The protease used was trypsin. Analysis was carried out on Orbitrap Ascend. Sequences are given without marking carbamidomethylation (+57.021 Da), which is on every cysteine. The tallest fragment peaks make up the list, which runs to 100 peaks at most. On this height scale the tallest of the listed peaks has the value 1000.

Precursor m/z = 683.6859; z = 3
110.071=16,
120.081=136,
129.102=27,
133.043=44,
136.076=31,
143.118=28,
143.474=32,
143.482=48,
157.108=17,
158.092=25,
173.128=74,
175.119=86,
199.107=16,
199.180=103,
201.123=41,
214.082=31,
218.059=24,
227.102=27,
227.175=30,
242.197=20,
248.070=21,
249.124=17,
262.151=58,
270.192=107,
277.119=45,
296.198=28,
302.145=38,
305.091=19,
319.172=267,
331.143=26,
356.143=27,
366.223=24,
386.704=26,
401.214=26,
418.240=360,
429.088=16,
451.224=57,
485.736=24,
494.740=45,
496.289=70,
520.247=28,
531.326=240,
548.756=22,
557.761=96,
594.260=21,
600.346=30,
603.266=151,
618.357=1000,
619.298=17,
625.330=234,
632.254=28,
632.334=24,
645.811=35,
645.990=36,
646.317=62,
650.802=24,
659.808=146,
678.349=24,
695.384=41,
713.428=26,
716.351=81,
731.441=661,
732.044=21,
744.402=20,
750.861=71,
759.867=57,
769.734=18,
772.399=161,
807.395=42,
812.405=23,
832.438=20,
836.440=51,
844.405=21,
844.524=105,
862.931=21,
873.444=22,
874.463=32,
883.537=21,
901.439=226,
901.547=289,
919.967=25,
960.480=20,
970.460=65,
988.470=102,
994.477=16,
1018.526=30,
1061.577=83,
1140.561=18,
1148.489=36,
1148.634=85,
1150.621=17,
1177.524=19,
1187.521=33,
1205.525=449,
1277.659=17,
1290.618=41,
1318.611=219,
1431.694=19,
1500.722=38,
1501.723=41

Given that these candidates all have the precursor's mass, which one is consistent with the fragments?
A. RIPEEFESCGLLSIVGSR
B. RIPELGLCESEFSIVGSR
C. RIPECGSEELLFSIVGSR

The peptide is RIPEEFESCGLLSIVGSR (A).

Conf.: 0.99
Peaks accounted for:
immonium F 120.081
immonium C(cam) 133.043
y1-H2O+ 157.108
y1-NH3+ 158.092
internal LS-CO 173.128
y1+ 175.119
internal PE-CO 199.107
internal LL-CO 199.180
internal LS 201.123
internal CG 218.059
internal PE 227.102
internal LL 227.175
a2+ 242.197
internal SC 248.070
internal EF-CO 249.124
y2+ 262.151
b2+ 270.192
internal EF 277.119
y3-NH3+ 302.145
internal SCG 305.091
y3+ 319.172
internal CGL 331.143
internal PEE 356.143
y7++ 366.223
b6++ 386.704
y4-NH3+ 401.214
y4+ 418.240
b7++ 451.224
b8-H2O++ 485.736
b8++ 494.740
b4+ 496.289
y5+ 531.326
b10-H2O++ 594.260
y6-H2O+ 600.346
b10++ 603.266
y6+ 618.357
b5+ 625.330
internal PEEFE 632.254
b11-H2O++ 650.802
b11++ 659.808
y7-H2O+ 713.428
b12++ 716.351
y7+ 731.441
a6+ 744.402
b13-H2O++ 750.861
b13++ 759.867
b6+ 772.399
b14-H2O++ 807.395
y8+ 844.524
a7+ 873.444
y9-H2O+ 883.537
b7+ 901.439
y9+ 901.547
a8+ 960.480
b8-H2O+ 970.460
b8+ 988.470
y10+ 1061.577
a10+ 1177.524
b10-H2O+ 1187.521
b10+ 1205.525
y12+ 1277.659
a11+ 1290.618
b11+ 1318.611
b12+ 1431.694
b13-H2O+ 1500.722
b13-H2O+ iso1 1501.723